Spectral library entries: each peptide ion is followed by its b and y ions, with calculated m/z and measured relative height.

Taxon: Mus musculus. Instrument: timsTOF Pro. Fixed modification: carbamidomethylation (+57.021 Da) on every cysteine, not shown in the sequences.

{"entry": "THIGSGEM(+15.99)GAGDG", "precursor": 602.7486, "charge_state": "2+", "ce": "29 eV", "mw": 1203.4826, "msms": [[319.125, 65, "y4"], [352.198, 71, "b3"], [376.146, 66, "y5"], [409.219, 45, "b4"], [496.251, 25, "b5"], [523.182, 100, "y6"], [553.273, 77, "b6"], [682.315, 92, "b7"], [709.246, 33, "y8"], [829.351, 93, "b8"], [886.372, 71, "b9"], [957.409, 63, "b10"], [966.383, 64, "y11"], [1014.431, 61, "b11"]]}

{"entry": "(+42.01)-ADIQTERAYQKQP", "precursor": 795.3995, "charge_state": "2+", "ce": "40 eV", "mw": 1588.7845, "msms": [[342.166, 59, "b3"], [470.225, 70, "b4"], [571.272, 65, "b5"], [734.383, 68, "y6"], [856.416, 30, "b7"], [890.484, 64, "y7"], [927.453, 72, "b8"], [1019.527, 27, "y8"], [1090.516, 100, "b9"]]}

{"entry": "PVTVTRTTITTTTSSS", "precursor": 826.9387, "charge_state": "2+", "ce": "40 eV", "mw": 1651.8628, "msms": [[298.176, 82, "b3"], [381.162, 100, "y4"], [583.257, 61, "y6"], [654.393, 50, "b6"], [684.305, 51, "y7"], [755.441, 50, "b7"], [856.489, 71, "b8"], [969.573, 68, "b9"], [1070.620, 67, "b10"]]}

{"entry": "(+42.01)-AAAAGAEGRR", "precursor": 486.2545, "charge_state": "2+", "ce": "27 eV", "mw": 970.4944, "msms": [[327.166, 79, "b4"], [384.188, 95, "b5"], [388.242, 34, "y3"], [517.284, 41, "y4"], [588.321, 100, "y5"], [645.343, 71, "y6"], [716.380, 66, "y7"], [787.417, 81, "y8"], [797.390, 95, "b9"], [858.454, 57, "y9"]]}

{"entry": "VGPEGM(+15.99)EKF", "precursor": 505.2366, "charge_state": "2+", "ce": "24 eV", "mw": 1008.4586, "msms": [[383.193, 38, "b4"], [587.249, 40, "b6"], [627.281, 40, "y5"], [716.292, 35, "b7"], [756.323, 50, "y6"], [844.387, 25, "b8"], [853.376, 28, "y7"], [910.398, 100, "y8"]]}

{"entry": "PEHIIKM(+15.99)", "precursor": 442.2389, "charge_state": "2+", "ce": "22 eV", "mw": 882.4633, "msms": [[364.162, 73, "b3"], [407.232, 96, "y3"], [477.246, 38, "b4"], [520.316, 35, "y4"], [590.330, 95, "b5"], [657.375, 100, "y5"], [786.418, 56, "y6"]]}

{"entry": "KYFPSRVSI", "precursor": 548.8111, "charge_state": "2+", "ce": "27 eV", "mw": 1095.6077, "msms": [[439.234, 29, "b3"], [474.303, 37, "y4"], [561.336, 11, "y5"], [658.388, 100, "y6"], [805.457, 40, "y7"], [878.488, 20, "b7"], [968.520, 54, "y8"]]}

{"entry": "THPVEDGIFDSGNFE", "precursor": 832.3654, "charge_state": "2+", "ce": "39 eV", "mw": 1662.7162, "msms": [[295.129, 69, "y2"], [409.172, 97, "y3"], [435.235, 100, "b4"], [466.193, 41, "y4"], [553.225, 45, "y5"], [564.278, 81, "b5"], [668.252, 77, "y6"], [679.305, 12, "b6"], [736.326, 29, "b7"], [815.321, 50, "y7"], [849.410, 79, "b8"], [996.479, 37, "b9"]]}

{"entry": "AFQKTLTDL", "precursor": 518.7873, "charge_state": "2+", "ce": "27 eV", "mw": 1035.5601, "msms": [[347.171, 36, "b3"], [348.177, 61, "y3"], [562.308, 60, "y5"], [576.314, 55, "b5"], [689.398, 79, "b6"], [690.403, 100, "y6"], [790.446, 39, "b7"], [818.462, 44, "y7"], [905.473, 56, "b8"], [965.530, 26, "y8"]]}

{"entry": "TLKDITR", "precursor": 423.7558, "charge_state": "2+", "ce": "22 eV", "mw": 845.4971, "msms": [[389.251, 25, "y3"], [458.261, 23, "b4"], [504.278, 100, "y4"], [632.373, 89, "y5"], [672.393, 11, "b6"], [745.457, 14, "y6"]]}

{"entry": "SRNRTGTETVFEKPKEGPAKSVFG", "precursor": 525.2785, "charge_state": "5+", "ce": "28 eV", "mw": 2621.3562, "msms": [[387.204, 66, "b7++"], [409.208, 35, "y4"], [451.726, 44, "b8++"], [502.249, 67, "b9++"], [510.280, 85, "y10++"], [514.284, 38, "b4"], [537.303, 6, "y5"], [551.784, 62, "b10++"], [558.806, 100, "y11++"], [615.332, 57, "b5"], [622.854, 32, "y12++"], [625.318, 28, "b11++"], [687.375, 53, "y13++"], [689.839, 35, "b12++"], [705.393, 15, "y7"], [753.887, 46, "b13++"], [760.909, 44, "y14++"], [762.414, 43, "y8"], [891.457, 51, "y9"], [1043.537, 15, "b19++"]]}

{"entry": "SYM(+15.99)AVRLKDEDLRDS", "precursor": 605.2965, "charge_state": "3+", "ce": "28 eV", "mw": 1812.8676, "msms": [[398.138, 16, "b3"], [469.175, 12, "b4"], [483.266, 22, "b8++"], [489.230, 15, "y8++"], [490.262, 18, "y4"], [540.779, 19, "b9++"], [545.772, 22, "y9++"], [605.289, 100, "y5"], [605.300, 89, "b10++"], [662.814, 24, "b11++"], [708.876, 25, "y12++"], [724.345, 6, "b6"], [734.332, 19, "y6"], [782.393, 19, "y13++"], [837.429, 9, "b7"], [849.358, 11, "y7"], [965.524, 8, "b8"], [977.453, 3, "y8"]]}

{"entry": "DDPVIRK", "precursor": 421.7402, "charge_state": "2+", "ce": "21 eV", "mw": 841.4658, "msms": [[328.114, 40, "b3"], [416.298, 68, "y3"], [427.182, 20, "b4"], [515.366, 56, "y4"], [540.266, 17, "b5"], [612.419, 100, "y5"], [696.367, 17, "b6"], [727.446, 13, "y6"]]}